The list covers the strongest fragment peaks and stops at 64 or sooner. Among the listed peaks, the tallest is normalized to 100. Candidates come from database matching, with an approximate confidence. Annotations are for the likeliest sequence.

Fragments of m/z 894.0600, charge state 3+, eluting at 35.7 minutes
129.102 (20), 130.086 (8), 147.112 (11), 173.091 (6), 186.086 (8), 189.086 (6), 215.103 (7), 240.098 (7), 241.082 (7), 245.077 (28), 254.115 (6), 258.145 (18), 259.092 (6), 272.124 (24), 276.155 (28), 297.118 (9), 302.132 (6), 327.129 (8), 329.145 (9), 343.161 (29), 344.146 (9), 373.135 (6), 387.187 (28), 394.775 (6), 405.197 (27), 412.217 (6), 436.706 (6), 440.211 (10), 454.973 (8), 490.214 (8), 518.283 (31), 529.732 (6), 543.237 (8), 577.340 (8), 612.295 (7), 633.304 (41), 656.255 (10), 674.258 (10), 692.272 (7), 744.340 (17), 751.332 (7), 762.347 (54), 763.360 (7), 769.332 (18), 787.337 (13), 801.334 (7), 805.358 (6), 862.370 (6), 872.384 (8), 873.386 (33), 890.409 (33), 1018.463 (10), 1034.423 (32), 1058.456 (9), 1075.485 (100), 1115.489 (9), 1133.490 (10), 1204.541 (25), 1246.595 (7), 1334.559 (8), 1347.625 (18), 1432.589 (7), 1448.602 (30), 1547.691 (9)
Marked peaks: 1075.485 y9, 762.347 y6, 633.304 y5, 873.386 y7-NH3, 890.409 y7, 1034.423 b11, 518.283 y4, 1448.602 y12, 343.161 b4-H2O, 276.155 y2, 387.187 y3-H2O, 245.077 internal ED, 405.197 y3, 1204.541 y10, 272.124 b3-H2O, 129.102 y1-H2O, 258.145 y2-H2O, 744.340 y6-H2O, 787.337 b8-H2O, 147.112 y1, 674.258 b7-H2O, 1018.463 y8, 1133.490 b12, 1547.691 y13, 329.145 internal GGDV, 1058.456 y9-NH3, 344.146 internal VDE, 1115.489 b12-H2O, 130.086 y1-NH3, 186.086 internal GQ, 490.214 b5, 872.384 y7-H2O, 692.272 b7, 215.103 internal DV, 241.082 internal EQ(+0.98)-H2O, 189.086 b2, 529.732 y9-NH3++, 862.370 b9, 805.358 b8, 436.706 y7-H2O++, 373.135 internal QED, 173.091 internal TA, 259.092 internal EQ(+0.98), 302.132 internal TAE
Best candidate: STTAEDSLGGDVVDEQ(+0.98)GQQEDLEEK (85%); or STTAEDSLGGDVVDEQGQQEDLEEK selected as M+1 (15%)
Mods: deamidation on Q16
Elemental formula: C107H170N28O52
Theoretical neutral mass: 2679.1519 Da
Cleavages seen: 18 of 24
Protein: Interferon-related developmental regulator 2 (IFRD2, Q12894)
Precursor neutral mass: 2679.158 Da
Stretches of unproven order: S1-T2, T3-E5, D6-S7, G10-D11, D14-E15

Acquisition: The sample comes from Homo sapiens. Fragmentation type: HCD.